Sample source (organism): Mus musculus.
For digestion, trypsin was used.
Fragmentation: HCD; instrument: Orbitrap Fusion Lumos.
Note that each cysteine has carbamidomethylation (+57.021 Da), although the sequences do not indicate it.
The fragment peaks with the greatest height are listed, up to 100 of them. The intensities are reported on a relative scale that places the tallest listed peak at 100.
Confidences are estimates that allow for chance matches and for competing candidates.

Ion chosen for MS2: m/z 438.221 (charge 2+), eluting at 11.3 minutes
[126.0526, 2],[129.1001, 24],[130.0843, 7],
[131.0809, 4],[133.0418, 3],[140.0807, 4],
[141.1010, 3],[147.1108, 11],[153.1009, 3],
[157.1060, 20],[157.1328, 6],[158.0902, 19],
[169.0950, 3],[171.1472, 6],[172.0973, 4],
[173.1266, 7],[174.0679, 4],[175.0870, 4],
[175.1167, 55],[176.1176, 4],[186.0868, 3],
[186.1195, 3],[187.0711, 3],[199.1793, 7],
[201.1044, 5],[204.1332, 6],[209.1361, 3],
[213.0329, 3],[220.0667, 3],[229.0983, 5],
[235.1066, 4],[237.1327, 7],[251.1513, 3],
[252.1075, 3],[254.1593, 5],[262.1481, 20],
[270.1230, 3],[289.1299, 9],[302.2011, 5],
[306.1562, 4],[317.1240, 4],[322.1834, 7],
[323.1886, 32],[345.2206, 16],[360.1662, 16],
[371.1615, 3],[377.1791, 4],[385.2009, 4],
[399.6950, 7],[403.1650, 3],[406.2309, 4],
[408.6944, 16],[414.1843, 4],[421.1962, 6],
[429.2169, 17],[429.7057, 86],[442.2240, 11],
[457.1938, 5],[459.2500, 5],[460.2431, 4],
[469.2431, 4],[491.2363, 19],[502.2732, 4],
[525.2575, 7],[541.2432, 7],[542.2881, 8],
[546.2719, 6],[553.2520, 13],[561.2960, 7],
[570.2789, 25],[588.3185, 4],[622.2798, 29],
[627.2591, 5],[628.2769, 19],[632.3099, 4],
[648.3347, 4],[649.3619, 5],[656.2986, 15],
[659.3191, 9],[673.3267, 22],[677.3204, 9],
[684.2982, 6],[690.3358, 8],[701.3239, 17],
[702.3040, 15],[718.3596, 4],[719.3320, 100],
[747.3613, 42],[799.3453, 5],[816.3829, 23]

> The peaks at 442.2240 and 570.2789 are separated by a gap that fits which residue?
With a residue mass of 128.0586, glutamine (Q) matches the gap of 128.0549.

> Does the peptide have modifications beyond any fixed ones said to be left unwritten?
No, there is none to report.

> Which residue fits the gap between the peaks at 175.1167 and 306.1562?
The residue matching the gap of 131.0395 is methionine (M), residue mass 131.0405.

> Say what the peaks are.
y6 719.33
precursor-NH3 2+ 429.71
y1 175.12
y5 622.28
b5 570.28
a6 673.33
y1-H2O 157.11
y4 491.24
y1-NH3 158.09
b6 701.32
precursor-H2O 2+ 429.22
y6 2+ 360.17
y6-NH3 702.30
b5-NH3 553.25
b4 442.22
y2-NH3 289.13
a5 542.29
b2-NH3 237.13
b6-NH3 684.30
internal-PM 229.10
internal-PM-CO 201.10
b2 254.16
y2 306.16
b3 385.20
internal-MGQ 317.12
y1 isotope 176.12
internal-GQ 186.09

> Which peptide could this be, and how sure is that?
RPMGQMR - 0.99

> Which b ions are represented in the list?
b2, b3, b4, b5 and b6.

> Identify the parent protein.
Fumarylacetoacetase (Fah, P35505), residues 175 to 181.